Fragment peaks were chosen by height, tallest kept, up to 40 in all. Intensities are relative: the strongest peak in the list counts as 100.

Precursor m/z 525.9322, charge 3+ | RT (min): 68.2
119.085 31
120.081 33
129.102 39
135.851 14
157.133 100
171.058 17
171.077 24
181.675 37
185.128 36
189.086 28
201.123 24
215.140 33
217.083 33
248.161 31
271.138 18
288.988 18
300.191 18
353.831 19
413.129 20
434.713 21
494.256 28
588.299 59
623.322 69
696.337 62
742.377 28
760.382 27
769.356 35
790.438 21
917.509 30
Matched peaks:
  157.133 a2
  623.322 y5
  696.337 y12 2+
  588.299 y10 2+
  129.102 y1-H2O
  185.128 b2
  120.081 imm. F
  217.083 int(SE)
  248.161 y2
  189.086 int(ST)
  742.377 y6-H2O
  494.256 y8 2+
  760.382 y6
  201.123 int(LS)
  171.077 int(ST-H2O)
Best hit: ALSESTNLHPFMTK, fairly confident
Elemental formula: C69H110N18O22S
Monoisotopic mass: 1574.7763 Da
Error: -1.0 ppm
Bonds covered: 6 of 13
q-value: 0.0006
Stretches of unproven order: A1-L2, S3-E4, S5-T6, N7-L8, P10-M12, T13-K14

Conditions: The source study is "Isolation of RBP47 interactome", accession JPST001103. The origin of the sample is Arabidopsis thaliana. Recorded for this sample: material: leaf; extract: anti-GFP immunoprecipitate, on-bead tryptic digest. Digestion protease: trypsin. MS/MS acquired on LTQ Orbitrap.